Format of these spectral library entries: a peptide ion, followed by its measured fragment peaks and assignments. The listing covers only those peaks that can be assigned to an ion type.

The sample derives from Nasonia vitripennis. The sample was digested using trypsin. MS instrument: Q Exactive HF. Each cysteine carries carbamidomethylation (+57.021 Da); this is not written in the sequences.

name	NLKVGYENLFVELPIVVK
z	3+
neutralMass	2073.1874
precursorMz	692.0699
147.112 <25> [y1]
183.149 <21> [int(LP-CO)]
200.139 <43> [a2]
201.123 <17> [int(VE-CO)]
211.143 <23> [int(LP)]
215.139 <35> [int(EL-CO)]
219.149 <26> [b4-H2O 2+]
228.134 <25> [b2]
229.117 <19> [int(VE)]
243.134 <12> [int(EL)]
246.181 <15> [y2]
247.144 <18> [int(FV)]
310.211 <34> [int(PIV)]
345.250 <18> [y3]
409.279 <13> [int(PIVV)]
455.294 <12> [b4]
459.736 <15> [b8 2+]
516.278 <12> [b9 2+]
555.385 <84> [y5]
668.470 <40> [y6]
779.494 <12> [y7-H2O]
797.513 <100> [y7]
804.424 <45> [b7]
896.581 <93> [y8]
918.466 <88> [b8]
1031.552 <41> [b9]
1043.649 <52> [y9]
Posterior probability: 0.99

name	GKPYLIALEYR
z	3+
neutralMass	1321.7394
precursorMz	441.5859
136.075 <85> [imm(Y)]
175.119 <47> [y1]
186.123 <12> [b2]
338.182 <64> [y2]
374.207 <37> [y6-NH3 2+]
467.224 <57> [y3]
531.330 <35> [a5]
542.297 <14> [b5-NH3]
559.322 <42> [b5]
580.308 <58> [y4]
651.345 <100> [y5]
764.424 <12> [y6]
Posterior probability: 0.99

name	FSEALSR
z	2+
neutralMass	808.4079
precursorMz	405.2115
84.045 <7> [imm(E-H2O)]
86.097 <49> [imm(L/I)]
102.055 <5> [imm(E)]
120.081 <100> [imm(F)]
173.128 <5> [int(LS-CO)]
175.119 <11> [y1]
201.122 <7> [int(LS)]
207.113 <18> [a2]
217.099 <5> [b2-H2O]
235.107 <8> [b2]
262.151 <5> [y2]
375.235 <5> [y3]
446.272 <15> [y4]
575.314 <15> [y5]
662.347 <10> [y6]
Posterior probability: 0.99